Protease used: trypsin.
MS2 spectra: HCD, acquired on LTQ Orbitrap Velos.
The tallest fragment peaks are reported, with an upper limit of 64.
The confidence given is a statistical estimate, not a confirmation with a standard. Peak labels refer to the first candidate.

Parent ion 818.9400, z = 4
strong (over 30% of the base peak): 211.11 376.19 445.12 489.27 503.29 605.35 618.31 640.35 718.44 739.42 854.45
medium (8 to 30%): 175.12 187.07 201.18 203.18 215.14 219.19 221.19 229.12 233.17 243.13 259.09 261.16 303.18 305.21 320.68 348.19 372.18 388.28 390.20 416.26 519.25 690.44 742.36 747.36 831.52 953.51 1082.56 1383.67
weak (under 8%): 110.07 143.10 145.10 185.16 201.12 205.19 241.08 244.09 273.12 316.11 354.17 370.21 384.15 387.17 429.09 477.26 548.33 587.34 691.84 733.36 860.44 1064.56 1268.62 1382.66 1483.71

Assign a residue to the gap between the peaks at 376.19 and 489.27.
Spacing 113.08 -> leucine or isoleucine (L/I), residue mass 113.08.

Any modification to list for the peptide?
Yes. Modification(s): acetylation on the N-terminus and an iTRAQ 8-plex tag on K11.

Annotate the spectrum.
175.12: y1 +R, 303.18: y3 +GA, 416.26: y4 +L, 503.29: y5 +S, 640.35: y6 +H, 320.68: y6++, 739.42: y7 +V, 370.21: y7++, 854.45: y8 +D, 953.51: y9 +V, 477.26: y9++, 1082.56: y10 +E, 1268.62: y12 +GE, 1382.66: y14 +GG, 691.84: y14++, 1483.71: y15 +T, 742.36: y15++, 229.12: b2 +(+42.01)-SV, 376.19: b3 +F, 489.27: b4 +L, 618.31: b5 +E, 747.36: b6 +E, 860.44: b7 +L, 733.36: y15-H2O++, 211.11: b2-H2O, 201.12: a2, 348.19: a3, 187.07: int(GE), 215.14: int(LE-CO), 233.17: int(FL-CO), 241.08: int(EE-H2O), 243.13: int(LE), 244.09: int(GGE), 259.09: int(EE), 261.16: int(FL), 273.12: int(TGGG), 316.11: int(GEE), 354.17: int(LEE-H2O), 372.18: int(LEE), 390.20: int(FLE), 519.25: int(FLEE), 548.33: int(DK(+304.21)), 605.35: int(GDK(+304.21)), 718.44: int(LGDK(+304.21)), 110.07: immonium H, 305.21: intact tag, 1383.67: y14 isotope

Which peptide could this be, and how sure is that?
(+42.01)-SVFLEELLGDK(+304.21)LVTGGGEEVDVHSLGAR (confidence 0.99)

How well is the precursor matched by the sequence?
m/z calculated: 818.9383. Resulting error: +2.0 ppm.